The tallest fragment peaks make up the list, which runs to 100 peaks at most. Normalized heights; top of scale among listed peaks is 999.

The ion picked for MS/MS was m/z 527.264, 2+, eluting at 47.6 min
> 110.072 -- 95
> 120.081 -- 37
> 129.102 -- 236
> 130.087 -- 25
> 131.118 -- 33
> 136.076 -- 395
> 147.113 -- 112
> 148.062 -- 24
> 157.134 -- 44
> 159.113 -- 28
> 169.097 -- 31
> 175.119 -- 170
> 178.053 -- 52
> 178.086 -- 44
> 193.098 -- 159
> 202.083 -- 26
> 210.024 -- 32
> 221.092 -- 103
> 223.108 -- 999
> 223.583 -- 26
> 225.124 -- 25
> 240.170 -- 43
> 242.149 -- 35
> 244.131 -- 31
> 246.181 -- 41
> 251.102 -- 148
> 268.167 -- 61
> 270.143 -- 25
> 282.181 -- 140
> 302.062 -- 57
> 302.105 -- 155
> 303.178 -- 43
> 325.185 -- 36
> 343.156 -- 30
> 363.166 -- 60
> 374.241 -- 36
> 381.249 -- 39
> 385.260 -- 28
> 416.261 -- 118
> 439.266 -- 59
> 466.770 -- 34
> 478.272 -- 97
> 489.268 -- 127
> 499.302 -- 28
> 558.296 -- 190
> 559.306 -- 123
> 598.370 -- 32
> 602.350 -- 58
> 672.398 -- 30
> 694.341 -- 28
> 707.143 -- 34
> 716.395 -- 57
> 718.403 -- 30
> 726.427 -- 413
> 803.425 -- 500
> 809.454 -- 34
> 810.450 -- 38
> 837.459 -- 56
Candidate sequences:
  SYSNIDNLK (confidence 0.99)
Elemental formula: C45H72N12O17 | Bond coverage: 6 of 8 | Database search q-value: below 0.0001 | Residues whose order the peaks leave open: S1-Y2, N7-L8
Ions assigned: y1 +K = 147.113, y3 +NL = 374.241, y4 +D = 489.268, y5 +I = 602.350, y6 +N = 716.395, y7 +S = 803.425, b2 +SY = 251.102, y1-H2O = 129.102, y1-NH3 = 130.087, a2 = 223.108, internal SN = 202.083, Imm-Y = 136.076

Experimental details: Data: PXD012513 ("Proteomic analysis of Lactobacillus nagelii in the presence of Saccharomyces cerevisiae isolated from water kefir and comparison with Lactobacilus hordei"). The sample: organism: Liquorilactobacillus hordei; strain: TMW 1.1822; material: whole culture cells; treatment: none (single culture); time: 10 hour; medium: water kefir medium. The enzyme used for digestion was trypsin. Instrument used: Q Exactive HF. Fragmentation used: HCD.